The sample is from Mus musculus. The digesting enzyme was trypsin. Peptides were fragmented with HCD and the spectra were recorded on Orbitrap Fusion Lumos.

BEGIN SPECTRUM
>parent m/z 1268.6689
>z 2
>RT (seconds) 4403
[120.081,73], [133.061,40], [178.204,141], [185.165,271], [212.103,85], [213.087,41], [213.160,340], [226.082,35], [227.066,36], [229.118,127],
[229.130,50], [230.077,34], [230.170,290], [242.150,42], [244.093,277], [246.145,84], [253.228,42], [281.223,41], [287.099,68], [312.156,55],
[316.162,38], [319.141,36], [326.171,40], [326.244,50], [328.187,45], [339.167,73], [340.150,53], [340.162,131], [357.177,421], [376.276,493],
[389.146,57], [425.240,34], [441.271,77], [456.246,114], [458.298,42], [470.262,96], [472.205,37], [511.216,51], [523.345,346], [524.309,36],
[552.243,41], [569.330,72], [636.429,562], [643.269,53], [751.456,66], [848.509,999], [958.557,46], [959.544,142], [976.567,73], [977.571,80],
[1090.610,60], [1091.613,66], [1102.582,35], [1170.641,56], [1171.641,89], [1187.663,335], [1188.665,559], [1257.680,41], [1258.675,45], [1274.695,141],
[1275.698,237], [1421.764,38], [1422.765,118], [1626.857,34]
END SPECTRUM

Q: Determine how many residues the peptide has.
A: 20 amino acid residues.

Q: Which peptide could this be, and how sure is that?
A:
1. LVIDQIDNGFFSPNQPDLFK(tmt)	very high, 99%

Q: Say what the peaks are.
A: 376.28 (y1+), 523.35 (y2+), 636.43 (y3+), 751.46 (y4+), 848.51 (y5+), 976.57 (y6+), 1090.61 (y7+), 1187.66 (y8+), 1274.70 (y9+), 1421.76 (y10+), 213.16 (b2+), 326.24 (b3+), 441.27 (b4+), 569.33 (b5+), 958.56 (y6-H2O+), 959.54 (y6-NH3+), 1170.64 (y8-NH3+), 1257.68 (y9-NH3+), 185.17 (a2+), 212.10 (internal-PN), 213.09 (internal-PD), 229.12 (internal-ID), 230.08 (internal-DN), 242.15 (internal-QI), 244.09 (internal-DQ), 287.10 (internal-DNG), 319.14 (internal-NGF), 326.17 (internal-PDL), 328.19 (internal-VID), 340.16 (internal-PNQ), 357.18 (internal-IDQ), 456.25 (internal-VIDQ), 470.26 (internal-IDQI), 472.21 (internal-DQID), 552.24 (internal-PNQPD), 120.08 (immonium F), 230.17 (intact tag), 977.57 (y6+ iso1), 1091.61 (y7+ iso1), 1258.68 (y9-NH3+ iso1)

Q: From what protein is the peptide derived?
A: Glycogen phosphorylase, liver form (Pygl, Q9ET01), residues 741 to 760.

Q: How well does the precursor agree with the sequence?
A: The error is +0.8 ppm, given a calculated m/z of 1268.6679.

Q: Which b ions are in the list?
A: b2, b3, b4 and b5.

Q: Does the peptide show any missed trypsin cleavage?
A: Missed sites: 0.